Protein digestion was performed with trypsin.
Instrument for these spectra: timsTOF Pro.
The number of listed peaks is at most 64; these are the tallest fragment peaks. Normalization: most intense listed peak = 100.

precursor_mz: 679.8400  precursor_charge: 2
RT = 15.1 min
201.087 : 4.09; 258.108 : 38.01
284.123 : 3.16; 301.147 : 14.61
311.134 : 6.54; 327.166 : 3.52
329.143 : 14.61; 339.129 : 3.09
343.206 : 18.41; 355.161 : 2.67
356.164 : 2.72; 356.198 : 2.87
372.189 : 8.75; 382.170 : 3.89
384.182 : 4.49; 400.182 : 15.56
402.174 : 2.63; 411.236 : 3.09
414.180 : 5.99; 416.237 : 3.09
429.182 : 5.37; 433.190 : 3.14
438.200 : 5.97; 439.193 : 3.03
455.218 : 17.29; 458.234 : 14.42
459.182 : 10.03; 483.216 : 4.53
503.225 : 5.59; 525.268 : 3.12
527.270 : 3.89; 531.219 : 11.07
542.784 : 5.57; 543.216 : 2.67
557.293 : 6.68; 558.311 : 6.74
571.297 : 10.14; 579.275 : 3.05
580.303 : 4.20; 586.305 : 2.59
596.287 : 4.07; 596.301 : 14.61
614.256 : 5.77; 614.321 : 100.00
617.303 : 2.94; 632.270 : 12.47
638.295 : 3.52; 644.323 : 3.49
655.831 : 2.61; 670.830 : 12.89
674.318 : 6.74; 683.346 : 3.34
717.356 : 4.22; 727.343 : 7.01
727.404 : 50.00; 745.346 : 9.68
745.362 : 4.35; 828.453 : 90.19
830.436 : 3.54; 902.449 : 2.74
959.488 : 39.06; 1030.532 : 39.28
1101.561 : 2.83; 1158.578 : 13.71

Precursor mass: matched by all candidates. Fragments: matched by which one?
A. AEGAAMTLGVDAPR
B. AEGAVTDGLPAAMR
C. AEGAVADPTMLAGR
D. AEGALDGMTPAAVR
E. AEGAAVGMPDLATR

Pick A, AEGAAMTLGVDAPR. Matched ions (b and y): 17 for A, 7 for B, 7 for C, 7 for D and 9 for E.

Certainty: firm
Fragment assignments: b2 = 201.087, b3 = 258.108, int. DAP = 284.123, a4 = 301.147, b4-H2O = 311.134, b4 = 329.143, y3 = 343.206, a5 = 372.189, b5-H2O = 382.170, b5 = 400.182, y4 = 458.234, a6 = 503.225, b6 = 531.219, y5 = 557.293, y6-H2O = 596.301, b7-H2O = 614.256, y6 = 614.321, b7 = 632.270, y13²⁺ = 644.323, precursor-H2O²⁺ = 670.830, a8 = 717.356, b8-H2O = 727.343, y7 = 727.404, b8 = 745.362, y8 = 828.453, y9 = 959.488, y10 = 1030.532, y11 = 1101.561, y12 = 1158.578